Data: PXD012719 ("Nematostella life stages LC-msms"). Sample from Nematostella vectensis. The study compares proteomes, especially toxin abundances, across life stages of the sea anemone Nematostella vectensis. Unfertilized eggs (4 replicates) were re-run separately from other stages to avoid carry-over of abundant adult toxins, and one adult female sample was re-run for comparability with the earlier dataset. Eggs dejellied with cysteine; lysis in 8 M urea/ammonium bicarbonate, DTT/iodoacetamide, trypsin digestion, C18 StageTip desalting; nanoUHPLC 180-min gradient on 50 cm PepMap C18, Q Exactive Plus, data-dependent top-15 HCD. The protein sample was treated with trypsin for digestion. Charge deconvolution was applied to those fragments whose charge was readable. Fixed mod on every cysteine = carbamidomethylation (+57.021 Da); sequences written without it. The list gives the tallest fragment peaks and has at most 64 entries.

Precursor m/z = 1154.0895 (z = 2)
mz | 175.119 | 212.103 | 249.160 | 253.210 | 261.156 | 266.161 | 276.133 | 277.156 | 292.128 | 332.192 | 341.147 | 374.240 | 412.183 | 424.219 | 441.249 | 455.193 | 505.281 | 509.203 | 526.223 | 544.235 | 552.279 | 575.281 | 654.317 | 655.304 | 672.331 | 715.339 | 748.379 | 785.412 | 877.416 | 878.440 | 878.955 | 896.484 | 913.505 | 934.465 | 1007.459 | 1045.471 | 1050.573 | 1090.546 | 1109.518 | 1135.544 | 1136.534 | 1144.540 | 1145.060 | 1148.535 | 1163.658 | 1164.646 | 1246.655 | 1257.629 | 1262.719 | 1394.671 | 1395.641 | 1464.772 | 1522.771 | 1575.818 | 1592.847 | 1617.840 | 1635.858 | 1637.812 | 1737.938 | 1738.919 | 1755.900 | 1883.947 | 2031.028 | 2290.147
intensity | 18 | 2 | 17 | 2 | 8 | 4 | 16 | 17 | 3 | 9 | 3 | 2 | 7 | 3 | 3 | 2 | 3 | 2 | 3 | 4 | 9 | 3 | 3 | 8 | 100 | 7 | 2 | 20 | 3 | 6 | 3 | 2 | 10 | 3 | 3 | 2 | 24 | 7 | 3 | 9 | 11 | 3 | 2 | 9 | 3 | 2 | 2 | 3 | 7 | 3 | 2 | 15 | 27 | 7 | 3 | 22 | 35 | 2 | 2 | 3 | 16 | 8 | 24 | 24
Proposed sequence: YIFQYQSDVIHKIPNEANK
Certainty: 99%
Modified residues: none; Error: -2.2 ppm; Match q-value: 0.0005; Protein's organism: Nematostella vectensis; Precursor neutral mass: 2306.164 Da; Order not shown by the fragments: Y1-I2, S7-D8, N15-E16, N18-K19
Annotation: {"261.16": "y2 +NK", "332.19": "y3 +A", "575.28": "y5 +NE", "672.33": "y6 +P", "785.41": "y7 +I", "913.51": "y8 +K", "1050.57": "y9 +H", "1163.66": "y10 +I", "1262.72": "y11 +V", "1464.77": "y13 +SD", "1592.85": "y14 +Q", "1755.90": "y15 +Y", "878.44": "y15(2+)", "1883.95": "y16 +Q", "2031.03": "y17 +F", "277.16": "b2 +YI", "424.22": "b3 +F", "552.28": "b4 +Q", "715.34": "b5 +Y", "1045.47": "b8 +QSD", "1144.54": "b9 +V", "1257.63": "b10 +I", "1394.67": "b11 +H", "1522.77": "b12 +K", "1635.86": "b13 +I", "654.32": "y6-H2O", "655.30": "y6-NH3", "896.48": "y8-NH3", "1575.82": "y14-NH3", "1617.84": "b13-H2O", "249.16": "a2", "212.10": "int(PN)", "266.16": "int(HK)", "276.13": "int(FQ)", "292.13": "int(QY)", "341.15": "int(PNE)", "412.18": "int(PNEA)", "526.22": "int(PNEAN)"}